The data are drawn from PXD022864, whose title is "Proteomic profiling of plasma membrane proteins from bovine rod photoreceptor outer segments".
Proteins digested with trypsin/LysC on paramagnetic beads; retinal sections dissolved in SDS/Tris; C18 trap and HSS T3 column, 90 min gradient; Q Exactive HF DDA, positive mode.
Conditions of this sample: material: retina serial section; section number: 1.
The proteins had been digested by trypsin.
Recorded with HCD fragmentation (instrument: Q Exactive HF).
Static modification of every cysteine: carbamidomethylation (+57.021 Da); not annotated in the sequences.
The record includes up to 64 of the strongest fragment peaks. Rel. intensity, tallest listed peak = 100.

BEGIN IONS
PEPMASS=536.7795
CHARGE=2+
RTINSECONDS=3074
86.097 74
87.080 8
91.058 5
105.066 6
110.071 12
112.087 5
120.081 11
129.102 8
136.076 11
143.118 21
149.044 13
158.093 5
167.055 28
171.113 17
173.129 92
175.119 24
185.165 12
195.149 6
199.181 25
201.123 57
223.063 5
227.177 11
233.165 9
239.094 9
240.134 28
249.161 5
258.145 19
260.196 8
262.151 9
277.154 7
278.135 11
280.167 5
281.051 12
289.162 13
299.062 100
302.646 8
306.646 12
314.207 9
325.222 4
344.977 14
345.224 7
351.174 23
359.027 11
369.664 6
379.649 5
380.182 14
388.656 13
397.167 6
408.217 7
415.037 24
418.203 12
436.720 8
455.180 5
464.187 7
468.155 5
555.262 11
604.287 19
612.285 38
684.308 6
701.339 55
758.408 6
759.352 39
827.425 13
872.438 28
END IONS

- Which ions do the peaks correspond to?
  175.119 y1 +R; 289.162 y2 +N; 418.203 y3 +E; 555.262 y4 +H; 278.135 y4^2; 612.285 y5 +G; 306.646 y5^2; 759.352 y6 +F; 380.182 y6^2; 872.438 y7 +L; 436.720 y7^2; 201.123 b2 +SI; 314.207 b3 +L; 158.093 y1-NH3; 173.129 a2; 199.181 int. IL-CO; 227.177 int. IL; 86.097 imm. L/I; 110.071 imm. H; 112.087 imm. R-NH3; 120.081 imm. F

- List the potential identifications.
  SILFGHENR
Match confidence: 99%
Other possibilities: none